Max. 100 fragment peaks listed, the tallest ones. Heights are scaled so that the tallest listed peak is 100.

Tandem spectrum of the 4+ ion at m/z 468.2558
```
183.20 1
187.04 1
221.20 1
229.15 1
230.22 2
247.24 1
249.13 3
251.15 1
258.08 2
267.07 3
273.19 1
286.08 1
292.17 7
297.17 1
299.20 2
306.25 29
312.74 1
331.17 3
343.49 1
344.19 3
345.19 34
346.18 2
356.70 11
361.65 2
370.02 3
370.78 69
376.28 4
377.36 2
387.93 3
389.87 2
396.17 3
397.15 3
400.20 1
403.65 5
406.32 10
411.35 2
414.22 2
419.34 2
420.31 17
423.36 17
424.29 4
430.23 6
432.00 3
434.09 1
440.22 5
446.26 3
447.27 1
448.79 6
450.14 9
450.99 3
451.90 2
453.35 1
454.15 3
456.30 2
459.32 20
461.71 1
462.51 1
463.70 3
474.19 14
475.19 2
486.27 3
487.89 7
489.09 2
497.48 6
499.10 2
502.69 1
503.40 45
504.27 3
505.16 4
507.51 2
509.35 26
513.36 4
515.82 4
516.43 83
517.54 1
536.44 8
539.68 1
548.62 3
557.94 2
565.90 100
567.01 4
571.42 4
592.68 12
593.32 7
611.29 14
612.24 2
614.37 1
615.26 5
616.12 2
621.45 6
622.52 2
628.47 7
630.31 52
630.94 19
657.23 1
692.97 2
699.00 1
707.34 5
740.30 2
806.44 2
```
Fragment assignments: 565.90 (y8++); 516.43 (y7++); 370.78 (b4++); 630.31 (y9++); 345.19 (b1); 306.25 (b3++); 509.35 (y11+++); 423.36 (y5++); 420.31 (b5++); 474.19 (b2); 611.29 (b3); 376.28 (y1); 446.26 (a2); 475.19 (b2 13C); 612.24 (b3 13C)
Suggested sequence: [+229.1629]-N[+0.9840]EHEVGEAIREK[+229.1629] - 0.95
Elemental formula: C74[13C]8H134N20[15N]2O27
Calculated monoisotopic mass: 1868.9998 Da
Error: -3.0 ppm
Protein: Aldo-keto reductase family 1 member D1 (Akr1d1, P31210)
Residues: 59-70
Neutral mass: 1868.994 Da

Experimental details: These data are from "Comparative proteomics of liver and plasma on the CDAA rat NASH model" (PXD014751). The sample derives from Rattus norvegicus. Sample details: strain: Han Wistar (RjHan:WI); time: 12 weeks on diet; diet: CDAA and CSAA animals mixed in one TMT plex. The protease here was trypsin. Fragmentation: CID; instrument: Orbitrap Fusion Lumos. Fragment m/z values are accurate only to about 0.5.